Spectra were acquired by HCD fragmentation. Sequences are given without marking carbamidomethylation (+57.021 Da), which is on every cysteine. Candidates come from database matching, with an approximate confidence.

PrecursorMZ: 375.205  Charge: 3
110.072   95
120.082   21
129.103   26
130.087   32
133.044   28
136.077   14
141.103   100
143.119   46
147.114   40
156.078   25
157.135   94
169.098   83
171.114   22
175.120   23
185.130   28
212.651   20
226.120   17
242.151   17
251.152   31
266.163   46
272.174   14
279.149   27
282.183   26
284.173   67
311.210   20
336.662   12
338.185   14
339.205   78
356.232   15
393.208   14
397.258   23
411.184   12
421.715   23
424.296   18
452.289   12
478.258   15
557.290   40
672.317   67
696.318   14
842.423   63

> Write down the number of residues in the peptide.
Peptide length = 10 residues.

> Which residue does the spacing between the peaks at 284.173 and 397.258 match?
Gap of 113.085 observed, consistent with residue mass 113.084 for leucine or isoleucine (L/I).

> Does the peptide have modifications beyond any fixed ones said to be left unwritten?
No reportable modification.

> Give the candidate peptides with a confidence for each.
PALGIDCLHK
Estimated confidence: very strong, 99%

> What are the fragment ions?
141.10: a2; 110.07: immonium H; 157.14: int(AL-28); 169.10: b2; 339.21: b4; 284.17: y2; 672.32: y5; 842.42: y7; 143.12: int(LG-28); 266.16: y2-18; 557.29: y4; 147.11: y1; 130.09: y1-17; 251.15: int(LH); 185.13: int(AL); 133.04: immonium C(cam); 279.15: y4^2; 282.18: b3; 129.10: y1-18; 421.72: y7^2; 397.26: y3; 171.11: int(LG); 311.21: a4; 424.30: a5; 242.15: int(ALG); 478.26: y8^2; 393.21: y6^2; 336.66: y5^2; 411.18: int(CLH); 452.29: b5

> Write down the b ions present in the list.
b2, b3, b4 and b5.